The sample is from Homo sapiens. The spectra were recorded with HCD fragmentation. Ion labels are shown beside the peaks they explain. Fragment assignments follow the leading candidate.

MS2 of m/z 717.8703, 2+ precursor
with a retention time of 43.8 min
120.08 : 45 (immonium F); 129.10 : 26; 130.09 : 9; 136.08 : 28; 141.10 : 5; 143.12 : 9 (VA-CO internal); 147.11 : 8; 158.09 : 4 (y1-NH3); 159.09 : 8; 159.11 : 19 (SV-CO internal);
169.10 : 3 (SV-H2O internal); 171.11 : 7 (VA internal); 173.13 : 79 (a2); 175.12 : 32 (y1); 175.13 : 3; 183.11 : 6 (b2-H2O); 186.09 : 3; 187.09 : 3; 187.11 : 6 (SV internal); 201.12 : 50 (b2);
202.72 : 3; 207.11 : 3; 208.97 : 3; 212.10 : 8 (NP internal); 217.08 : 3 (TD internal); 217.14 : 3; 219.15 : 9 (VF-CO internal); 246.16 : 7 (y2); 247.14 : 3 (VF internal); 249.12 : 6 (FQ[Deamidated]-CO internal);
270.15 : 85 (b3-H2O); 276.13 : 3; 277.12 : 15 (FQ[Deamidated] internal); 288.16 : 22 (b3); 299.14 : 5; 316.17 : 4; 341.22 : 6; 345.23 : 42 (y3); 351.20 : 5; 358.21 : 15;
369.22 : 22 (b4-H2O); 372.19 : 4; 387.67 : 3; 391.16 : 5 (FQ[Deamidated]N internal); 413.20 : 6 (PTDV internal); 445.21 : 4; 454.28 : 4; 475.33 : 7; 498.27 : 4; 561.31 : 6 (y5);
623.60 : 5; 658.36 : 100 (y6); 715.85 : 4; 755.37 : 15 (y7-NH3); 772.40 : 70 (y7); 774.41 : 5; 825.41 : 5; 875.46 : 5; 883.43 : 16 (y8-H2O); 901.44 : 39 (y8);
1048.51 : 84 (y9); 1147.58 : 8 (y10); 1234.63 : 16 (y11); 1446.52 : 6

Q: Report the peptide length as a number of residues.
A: The peptide has 13 residues.

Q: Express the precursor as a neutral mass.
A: 1433.726 Da. Working: subtract the proton mass 1.00728 from the m/z, then multiply by 2.

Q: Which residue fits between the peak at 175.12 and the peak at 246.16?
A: The peaks are 71.04 apart, matching alanine (A) with residue mass 71.04.

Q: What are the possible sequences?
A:
1. SLSVFQ[Deamidated]NPTDVAR, confident

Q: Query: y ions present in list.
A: y1, y2, y3, y5, y6, y7, y8, y9, y10 and y11.

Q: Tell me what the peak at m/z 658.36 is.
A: mz=658.36; ion=y6; description=the last 6 residues (PTDVAR), charge 1+

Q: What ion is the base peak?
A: That's y6 at m/z 658.36, in other words the last 6 residues (PTDVAR), charge 1+.

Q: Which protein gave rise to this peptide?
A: Serine/threonine-protein kinase B-raf (BRAF, P15056), residues 134 to 146.